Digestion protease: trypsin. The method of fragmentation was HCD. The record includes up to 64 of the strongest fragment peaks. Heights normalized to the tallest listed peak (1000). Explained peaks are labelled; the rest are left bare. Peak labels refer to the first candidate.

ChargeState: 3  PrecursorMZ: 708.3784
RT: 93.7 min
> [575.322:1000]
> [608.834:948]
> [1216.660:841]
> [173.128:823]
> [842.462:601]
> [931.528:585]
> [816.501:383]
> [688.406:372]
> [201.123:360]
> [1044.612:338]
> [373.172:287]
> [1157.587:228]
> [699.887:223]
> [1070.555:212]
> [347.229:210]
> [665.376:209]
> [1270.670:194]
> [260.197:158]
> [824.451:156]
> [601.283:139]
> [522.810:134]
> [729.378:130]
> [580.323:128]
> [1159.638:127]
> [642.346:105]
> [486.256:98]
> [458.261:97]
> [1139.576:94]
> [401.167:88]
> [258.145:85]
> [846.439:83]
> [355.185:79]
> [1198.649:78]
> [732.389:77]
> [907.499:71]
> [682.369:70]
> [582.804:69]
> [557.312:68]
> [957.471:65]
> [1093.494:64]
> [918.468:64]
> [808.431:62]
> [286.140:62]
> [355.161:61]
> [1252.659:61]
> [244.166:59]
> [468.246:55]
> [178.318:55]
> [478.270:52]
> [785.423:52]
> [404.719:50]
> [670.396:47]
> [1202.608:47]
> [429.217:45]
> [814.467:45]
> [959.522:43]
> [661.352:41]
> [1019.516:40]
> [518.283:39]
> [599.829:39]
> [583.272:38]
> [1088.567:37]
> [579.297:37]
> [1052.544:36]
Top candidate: unknown
Neutral mass: 2122.113 Da
A peptide near this m/z would explain some peaks: SLGDLDKLPMSLK (2+, m/z 708.89): b2+ 201.123, b3+ 258.145, y2+ 260.197, y3+ 347.229, b4+ 373.172, y4+ 478.270, b5+ 486.256, y5+ 575.322, b6+ 601.283, y6+ 688.406, b7+ 729.378, y7+ 816.501, b8+ 842.462, y8+ 931.528, y9+ 1044.612, b10+ 1070.555, b11+ 1157.587, y10+ 1159.638, y11+ 1216.660, b12+ 1270.670